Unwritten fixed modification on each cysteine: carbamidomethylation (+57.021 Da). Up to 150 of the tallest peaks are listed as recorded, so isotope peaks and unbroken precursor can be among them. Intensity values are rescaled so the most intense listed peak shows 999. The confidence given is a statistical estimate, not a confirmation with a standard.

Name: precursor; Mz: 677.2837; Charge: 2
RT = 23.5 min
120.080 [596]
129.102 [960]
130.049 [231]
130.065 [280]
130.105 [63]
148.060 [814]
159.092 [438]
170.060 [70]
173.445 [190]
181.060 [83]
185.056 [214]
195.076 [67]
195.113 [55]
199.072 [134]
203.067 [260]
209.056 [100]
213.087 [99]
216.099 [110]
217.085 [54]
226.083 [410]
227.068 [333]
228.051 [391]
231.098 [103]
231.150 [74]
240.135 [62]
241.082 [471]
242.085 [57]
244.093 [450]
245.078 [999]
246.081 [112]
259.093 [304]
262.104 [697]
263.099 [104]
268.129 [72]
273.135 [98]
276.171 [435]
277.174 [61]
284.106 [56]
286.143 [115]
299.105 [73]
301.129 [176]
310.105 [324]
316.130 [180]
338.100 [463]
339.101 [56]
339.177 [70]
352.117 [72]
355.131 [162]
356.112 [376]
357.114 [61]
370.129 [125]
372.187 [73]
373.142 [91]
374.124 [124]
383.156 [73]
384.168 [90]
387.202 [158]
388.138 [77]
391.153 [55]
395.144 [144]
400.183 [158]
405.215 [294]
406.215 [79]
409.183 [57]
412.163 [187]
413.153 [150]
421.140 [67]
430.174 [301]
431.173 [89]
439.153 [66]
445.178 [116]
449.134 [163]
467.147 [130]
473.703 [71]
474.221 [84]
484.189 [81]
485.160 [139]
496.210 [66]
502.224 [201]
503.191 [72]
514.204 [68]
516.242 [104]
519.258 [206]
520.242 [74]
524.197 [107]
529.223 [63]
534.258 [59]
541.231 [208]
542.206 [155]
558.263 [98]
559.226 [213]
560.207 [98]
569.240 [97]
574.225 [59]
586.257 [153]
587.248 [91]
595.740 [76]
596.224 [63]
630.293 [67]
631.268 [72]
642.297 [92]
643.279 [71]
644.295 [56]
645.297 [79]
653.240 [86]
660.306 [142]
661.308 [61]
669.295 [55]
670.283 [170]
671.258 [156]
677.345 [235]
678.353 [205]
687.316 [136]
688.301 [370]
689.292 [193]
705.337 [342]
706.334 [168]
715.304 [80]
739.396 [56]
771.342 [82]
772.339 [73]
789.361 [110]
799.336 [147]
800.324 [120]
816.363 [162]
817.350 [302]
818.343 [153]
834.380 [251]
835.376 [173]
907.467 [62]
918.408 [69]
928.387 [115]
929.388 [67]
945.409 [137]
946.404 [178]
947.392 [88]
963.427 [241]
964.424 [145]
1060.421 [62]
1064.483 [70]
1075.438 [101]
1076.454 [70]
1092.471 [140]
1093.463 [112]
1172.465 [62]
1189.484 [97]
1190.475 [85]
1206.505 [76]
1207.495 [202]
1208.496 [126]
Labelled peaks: 245.078 -> y2-17, 148.060 -> y1, 262.104 -> y2, 120.080 -> immonium F, 241.082 -> internal EE-18, 244.093 -> y2-18, 159.092 -> immonium W, 276.171 -> b2, 705.337 -> b5, 259.093 -> internal EE, 817.350 -> b6-17, 430.174 -> internal ENW, 405.215 -> b3, 834.380 -> b6, 963.427 -> b7, 677.345 -> a5, 130.049 -> y1-18, 519.258 -> b4, 678.353 -> a5 13C, 412.163 -> internal ENW-18, 316.130 -> internal WE, 946.404 -> b7-17, 301.129 -> internal NW, 835.376 -> b6 13C, 706.334 -> b5 13C, 816.363 -> b6-18, 387.202 -> b3-18, 964.424 -> b7 13C, 1092.471 -> b8, 945.409 -> b7-18, 374.124 -> y3-17, 246.081 -> y2-17 13C, 231.098 -> internal EE-28, 1075.438 -> b8-17, 273.135 -> internal NW-28, 1189.484 -> b9-17, 431.173 -> internal ENW 13C, 406.215 -> b3 13C, 388.138 -> internal EEE, 1206.505 -> b9, 372.187 -> internal KEN, 473.703 -> b7-17(2+), 277.174 -> b2 13C, 242.085 -> internal EE-18 13C, 409.183 -> b6-17(2+)
Suggested sequence: FKENWEEENE
Reliability: very strong
Formula: C59H80N14O23 | Mass error: +0.6 ppm | Protein's organism: Fusobacterium nucleatum | Order taken from the database: F1-K2

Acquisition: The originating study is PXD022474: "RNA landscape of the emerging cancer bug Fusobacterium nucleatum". Sample source (organism): Fusobacterium nucleatum subsp. nucleatum ATCC 23726. Digestion of the proteins employed trypsin. Fragment spectra were generated by HCD and measured on Orbitrap Fusion.